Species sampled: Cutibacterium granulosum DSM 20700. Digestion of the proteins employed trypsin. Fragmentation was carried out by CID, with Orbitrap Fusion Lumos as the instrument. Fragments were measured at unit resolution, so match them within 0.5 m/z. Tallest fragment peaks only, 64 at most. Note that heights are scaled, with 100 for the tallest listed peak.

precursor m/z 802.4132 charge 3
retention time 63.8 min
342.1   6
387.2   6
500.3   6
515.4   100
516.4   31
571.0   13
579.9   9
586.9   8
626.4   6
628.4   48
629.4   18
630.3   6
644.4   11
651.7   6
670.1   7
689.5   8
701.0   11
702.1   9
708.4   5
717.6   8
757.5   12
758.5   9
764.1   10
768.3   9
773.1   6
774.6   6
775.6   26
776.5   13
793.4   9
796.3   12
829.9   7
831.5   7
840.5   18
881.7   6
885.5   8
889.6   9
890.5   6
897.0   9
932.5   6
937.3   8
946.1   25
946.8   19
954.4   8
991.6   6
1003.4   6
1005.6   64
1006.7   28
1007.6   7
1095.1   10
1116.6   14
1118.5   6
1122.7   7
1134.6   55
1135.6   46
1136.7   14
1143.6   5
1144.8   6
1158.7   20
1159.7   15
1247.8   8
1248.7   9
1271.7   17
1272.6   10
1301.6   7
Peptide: KASELVEQSWIEN(+0.98)DFIPTVAK
Confidence in the match: 95%
Modifications: deamidation on N13
Calculated monoisotopic mass: 2404.2162 Da
Precursor neutral mass: 2404.218 Da
Matched peaks: y5 515.4, y5 13C 516.4, b10-18^2+ 571.0, b10^2+ 579.9, y6 or b6 628.4, b12^2+ 701.0, y12-18^2+ 708.4, y12^2+ 717.6, b7 757.5, y7 775.6, y7 13C 776.5, b8 885.5, y15^2+ or b15^2+ 889.6, b16^2+ 946.1, y9 1005.6, y9 13C 1006.7, y10-18 1116.6, y10 1134.6, y10 13C 1135.6, b10 1158.7, b10 13C 1159.7, y11 1247.8, b11 1271.7, b11 13C 1272.6